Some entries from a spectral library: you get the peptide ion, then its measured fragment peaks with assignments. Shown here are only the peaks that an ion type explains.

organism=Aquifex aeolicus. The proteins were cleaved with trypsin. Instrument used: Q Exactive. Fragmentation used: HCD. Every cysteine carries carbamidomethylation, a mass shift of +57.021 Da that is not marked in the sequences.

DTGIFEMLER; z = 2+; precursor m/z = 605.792
(171.1122 2) = internal GI
(175.1191 12) = y1
(189.0869 16) = a2
(199.0712 16) = b2-H2O
(215.1382 1) = internal LE-CO
(217.0814 9) = b2
(233.1639 2) = internal IF-CO
(243.1327 1) = internal LE
(249.1233 2) = internal FE-CO
(256.0926 39) = b3-H2O
(261.1591 1) = internal IF
(274.1030 20) = b3
(277.1174 5) = internal FE
(287.1352 1) = y2-NH3
(304.1611 4) = y2
(359.1930 11) = a4
(387.1871 4) = b4
(400.2169 1) = y3-NH3
(408.1587 2) = internal FEM
(412.7014 2) = y6^2
(417.2471 5) = y3
(531.2640 1) = y4-NH3
(548.2857 20) = y4
(659.3173 2) = y5-H2O
(660.3066 1) = y5-NH3
(677.3281 24) = y5
(807.3719 2) = y6-NH3
(824.3961 100) = y6
(937.4805 8) = y7
(994.5015 31) = y8
Conf.: firm